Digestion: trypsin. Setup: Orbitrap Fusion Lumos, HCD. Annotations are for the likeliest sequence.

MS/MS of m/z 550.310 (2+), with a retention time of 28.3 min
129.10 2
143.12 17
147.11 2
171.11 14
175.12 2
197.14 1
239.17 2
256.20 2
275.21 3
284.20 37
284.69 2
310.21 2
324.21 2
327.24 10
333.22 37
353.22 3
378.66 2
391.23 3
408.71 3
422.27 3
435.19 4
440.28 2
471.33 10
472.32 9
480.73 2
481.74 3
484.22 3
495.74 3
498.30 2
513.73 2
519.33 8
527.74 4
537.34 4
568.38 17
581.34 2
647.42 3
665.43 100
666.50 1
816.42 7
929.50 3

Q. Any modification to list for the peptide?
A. Yes. Present: trioxidation on C4.

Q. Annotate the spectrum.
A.
| m/z | ion |
|---|---|
| 147.11 | y1 +K |
| 275.21 | y2 +K |
| 471.33 | y4 +PV |
| 568.38 | y5 +P |
| 284.69 | y5^2 |
| 665.43 | y6 +P |
| 333.22 | y6^2 |
| 816.42 | y7 +C[Trioxidation] |
| 408.71 | y7^2 |
| 929.50 | y8 +L |
| 171.11 | b2 +AV |
| 284.20 | b3 +L |
| 435.19 | b4 +C[Trioxidation] |
| 129.10 | y1-H2O |
| 143.12 | a2 |
| 256.20 | a3 |
| 391.23 | PPPV internal |
| 422.27 | PPVK internal |
| 519.33 | PPPVK internal |

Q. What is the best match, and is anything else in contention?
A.
* AVLC[Trioxidation]PPPVKK, probability 90%

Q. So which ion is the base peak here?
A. The peak at m/z 665.43 is the ion y6, which here means the last 6 residues (PPPVKK), charge 1+.

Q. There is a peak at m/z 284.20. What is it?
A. The ion at m/z 284.20 is b3, corresponding to the first 3 residues (AVL), charge 1+.

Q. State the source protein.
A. Ras-related C3 botulinum toxin substrate 1 (Rac1, P63001), residues 175 to 184 (shared; other genes: 1).

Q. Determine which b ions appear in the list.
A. b2, b3 and b4.